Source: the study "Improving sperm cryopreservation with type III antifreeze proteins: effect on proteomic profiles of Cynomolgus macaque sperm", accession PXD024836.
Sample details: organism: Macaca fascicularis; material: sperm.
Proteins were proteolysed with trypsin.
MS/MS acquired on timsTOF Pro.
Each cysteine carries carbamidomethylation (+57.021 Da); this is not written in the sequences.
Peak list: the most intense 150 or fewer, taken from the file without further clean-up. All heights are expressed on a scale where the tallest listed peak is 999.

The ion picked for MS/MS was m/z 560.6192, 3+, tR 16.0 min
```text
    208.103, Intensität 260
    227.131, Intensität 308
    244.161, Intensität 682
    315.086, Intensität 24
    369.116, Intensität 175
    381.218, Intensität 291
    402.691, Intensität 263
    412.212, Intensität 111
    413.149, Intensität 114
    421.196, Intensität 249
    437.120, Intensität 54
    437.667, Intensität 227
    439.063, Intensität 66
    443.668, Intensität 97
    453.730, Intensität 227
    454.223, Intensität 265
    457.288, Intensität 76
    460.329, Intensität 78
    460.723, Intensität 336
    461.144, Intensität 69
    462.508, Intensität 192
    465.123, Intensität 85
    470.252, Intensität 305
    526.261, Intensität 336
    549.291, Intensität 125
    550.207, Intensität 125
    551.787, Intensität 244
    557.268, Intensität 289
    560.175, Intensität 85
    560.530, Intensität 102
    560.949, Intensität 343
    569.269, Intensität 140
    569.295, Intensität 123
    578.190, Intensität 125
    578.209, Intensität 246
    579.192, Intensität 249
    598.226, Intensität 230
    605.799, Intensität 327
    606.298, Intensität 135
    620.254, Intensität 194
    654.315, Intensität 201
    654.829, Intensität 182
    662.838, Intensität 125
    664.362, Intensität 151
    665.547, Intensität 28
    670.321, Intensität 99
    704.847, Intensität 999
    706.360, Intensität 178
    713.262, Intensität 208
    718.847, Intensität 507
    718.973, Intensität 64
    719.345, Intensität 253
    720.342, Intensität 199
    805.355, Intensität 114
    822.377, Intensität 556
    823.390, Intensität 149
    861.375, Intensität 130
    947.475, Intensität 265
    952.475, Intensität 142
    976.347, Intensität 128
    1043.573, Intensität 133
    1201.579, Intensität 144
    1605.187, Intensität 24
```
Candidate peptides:
#1 (-17.03)-QPCPVTRPPPPPEPK (prob. 0.90)
Modifications: cyclisation to pyroglutamate on the N-terminus
Calculated mass: 1678.8501 Da
Error: -8.5 ppm
Backbone bonds with an ion: 8 of 14
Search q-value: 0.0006
Measured neutral mass: 1678.836 Da
Annotated peaks: y2+ (244.161) | b7+ (822.377) | b13++ (718.847) | b11++ (605.799) | y4+ (470.252) | y7++ (381.218) | b10++ (557.268) | b7-H2O++ (402.691) | b13++ isotope (719.345) | b12++ (654.315) | b3+ (369.116) | y6+ (664.362) | b11++ isotope (606.298) | y5-H2O+ (549.291) | b7-NH3+ (805.355)